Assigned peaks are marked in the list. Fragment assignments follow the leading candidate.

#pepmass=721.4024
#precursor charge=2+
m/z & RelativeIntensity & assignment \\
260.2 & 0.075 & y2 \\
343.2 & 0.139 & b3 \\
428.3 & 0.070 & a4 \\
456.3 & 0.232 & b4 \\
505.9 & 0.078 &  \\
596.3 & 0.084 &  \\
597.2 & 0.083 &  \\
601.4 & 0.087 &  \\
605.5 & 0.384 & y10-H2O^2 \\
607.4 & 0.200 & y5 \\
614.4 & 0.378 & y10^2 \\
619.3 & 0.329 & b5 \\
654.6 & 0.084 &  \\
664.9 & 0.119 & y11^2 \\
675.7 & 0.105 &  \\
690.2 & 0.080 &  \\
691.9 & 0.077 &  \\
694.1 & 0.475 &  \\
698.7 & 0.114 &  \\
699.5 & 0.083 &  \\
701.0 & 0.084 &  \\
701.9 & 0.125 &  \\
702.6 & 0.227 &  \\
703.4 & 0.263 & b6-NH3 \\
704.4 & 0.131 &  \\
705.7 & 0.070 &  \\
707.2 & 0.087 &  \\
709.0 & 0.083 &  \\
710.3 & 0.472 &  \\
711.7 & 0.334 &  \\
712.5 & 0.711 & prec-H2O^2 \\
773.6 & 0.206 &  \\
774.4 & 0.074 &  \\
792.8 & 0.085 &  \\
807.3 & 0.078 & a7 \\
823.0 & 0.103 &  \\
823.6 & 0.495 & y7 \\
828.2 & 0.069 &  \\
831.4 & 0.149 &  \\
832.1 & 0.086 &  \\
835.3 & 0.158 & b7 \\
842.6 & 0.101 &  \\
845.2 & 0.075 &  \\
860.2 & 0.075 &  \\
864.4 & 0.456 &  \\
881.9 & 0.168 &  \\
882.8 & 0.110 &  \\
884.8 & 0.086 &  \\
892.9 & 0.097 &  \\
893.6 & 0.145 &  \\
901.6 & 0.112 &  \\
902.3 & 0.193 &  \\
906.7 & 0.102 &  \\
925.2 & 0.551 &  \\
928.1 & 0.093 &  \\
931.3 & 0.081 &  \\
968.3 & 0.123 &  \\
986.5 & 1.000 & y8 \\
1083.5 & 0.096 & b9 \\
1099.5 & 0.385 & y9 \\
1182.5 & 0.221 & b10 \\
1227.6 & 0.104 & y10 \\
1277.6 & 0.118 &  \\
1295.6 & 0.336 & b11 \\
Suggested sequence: ITQLYTDTFVIK 99%
Mods: none
Elemental formula: C68H108N14O20
Theoretical neutral mass: 1440.7864 Da
Error: +2.6 ppm
Cleavages seen: 9 of 11
Precursor neutral mass: 1440.790 Da
Residues the ladder does not order: T6-D7, T8-F9

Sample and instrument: Species listed for the study: Bathymodiolus thermophilus and Bathymodiolus azoricus. Conditions of this sample: material: gill tissue. Protease used: trypsin. Fragments were measured at unit resolution, so match them within 0.5 m/z.